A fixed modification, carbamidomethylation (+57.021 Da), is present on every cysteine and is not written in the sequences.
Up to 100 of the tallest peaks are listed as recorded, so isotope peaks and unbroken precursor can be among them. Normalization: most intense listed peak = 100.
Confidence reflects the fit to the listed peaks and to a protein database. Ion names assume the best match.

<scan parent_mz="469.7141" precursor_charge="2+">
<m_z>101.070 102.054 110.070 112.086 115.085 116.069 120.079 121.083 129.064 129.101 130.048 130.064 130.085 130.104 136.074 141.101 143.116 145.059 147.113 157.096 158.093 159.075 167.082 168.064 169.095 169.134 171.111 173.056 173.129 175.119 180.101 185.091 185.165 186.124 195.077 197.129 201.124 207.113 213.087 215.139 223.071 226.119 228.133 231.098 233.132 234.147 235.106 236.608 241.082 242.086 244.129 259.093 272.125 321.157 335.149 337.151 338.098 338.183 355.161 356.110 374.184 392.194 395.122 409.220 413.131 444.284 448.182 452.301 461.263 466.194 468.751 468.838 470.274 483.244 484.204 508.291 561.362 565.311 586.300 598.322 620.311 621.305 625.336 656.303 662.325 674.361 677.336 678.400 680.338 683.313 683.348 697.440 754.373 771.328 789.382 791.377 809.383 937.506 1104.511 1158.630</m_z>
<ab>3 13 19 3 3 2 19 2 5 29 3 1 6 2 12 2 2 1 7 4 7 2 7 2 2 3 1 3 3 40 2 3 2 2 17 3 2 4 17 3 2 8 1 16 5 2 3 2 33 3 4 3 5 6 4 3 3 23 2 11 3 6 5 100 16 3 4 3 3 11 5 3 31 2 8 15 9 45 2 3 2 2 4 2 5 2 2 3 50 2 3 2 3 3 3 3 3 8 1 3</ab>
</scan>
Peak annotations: 175.119 (y1 +R); 338.183 (y2 +Y); 409.220 (y3 +A); 508.291 (y4 +V); 565.311 (y5 +G); 680.338 (y6 +D); 809.383 (y7 +E); 259.093 (b2 +EE); 158.093 (y1-NH3); 321.157 (y2-NH3); 392.194 (y3-NH3); 662.325 (y6-H2O); 791.377 (y7-H2O); 241.082 (b2-H2O); 356.110 (b3-H2O); 413.131 (b4-H2O); 102.054 (a1); 231.098 (a2); 145.059 (internal DG-CO); 173.056 (internal DG); 228.133 (internal GVA); 272.125 (internal DGV); 112.086 (imm(R-NH3)); 136.074 (imm(Y)); 242.086 (b2-H2O 13C)
ID: EEDGVAYR, probability 99%
Modifications: none | Elemental formula: C39H59N11O16 | Calculated monoisotopic mass: 937.4141 Da | Intensity explained: 54% | Cleavages seen: 7 of 7 | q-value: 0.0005 | Stretches of unproven order: none

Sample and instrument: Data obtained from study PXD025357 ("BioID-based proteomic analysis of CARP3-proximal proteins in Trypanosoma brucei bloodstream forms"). Material from Trypanosoma brucei was analysed. Sample details: material: cells; time: bloodstream form. enzyme=trypsin. Mass spectrometer used: Q Exactive. Charge deconvolution was applied to those fragments whose charge was readable.